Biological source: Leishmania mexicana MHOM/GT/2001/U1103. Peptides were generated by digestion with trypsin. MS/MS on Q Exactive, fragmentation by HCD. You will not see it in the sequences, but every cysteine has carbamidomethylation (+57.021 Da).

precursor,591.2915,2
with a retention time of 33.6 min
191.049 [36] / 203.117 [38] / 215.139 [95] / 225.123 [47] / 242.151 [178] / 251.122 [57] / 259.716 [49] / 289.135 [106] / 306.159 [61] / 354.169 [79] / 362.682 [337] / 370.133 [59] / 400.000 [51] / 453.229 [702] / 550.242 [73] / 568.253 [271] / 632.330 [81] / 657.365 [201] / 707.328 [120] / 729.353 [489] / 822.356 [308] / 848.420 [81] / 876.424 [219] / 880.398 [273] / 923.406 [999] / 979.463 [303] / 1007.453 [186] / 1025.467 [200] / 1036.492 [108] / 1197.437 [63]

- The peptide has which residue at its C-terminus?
  R (arginine).

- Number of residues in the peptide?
  10 residues.

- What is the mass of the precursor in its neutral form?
  The m/z less the proton mass (1.00728), all multiplied by 2, is 1180.568 Da.

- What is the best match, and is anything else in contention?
  - GAITDRDFMR: 99%

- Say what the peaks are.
  * 306.159 = y2
* 453.229 = y3
* 568.253 = y4
* 362.682 = y5^2
* 242.151 = b3
* 729.353 = b7
* 876.424 = b8
* 1007.453 = b9
* 289.135 = y2-NH3
* 550.242 = y4-H2O
* 707.328 = y5-NH3
* 354.169 = y5-NH3^2
* 822.356 = y6-NH3
* 923.406 = y7-NH3
* 1036.492 = y8-NH3
* 979.463 = a9
* 215.139 = int IT

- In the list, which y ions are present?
  y2, y3, y4 and y5.

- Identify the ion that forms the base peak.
  Ion y7-NH3 is the peak at m/z 923.406: the last 7 residues (TDRDFMR), charge 1+ after loss of ammonia.

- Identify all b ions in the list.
  b3, b7, b8 and b9.

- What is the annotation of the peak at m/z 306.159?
  m/z 306.159 represents y2, namely the last 2 residues (MR), charge 1+.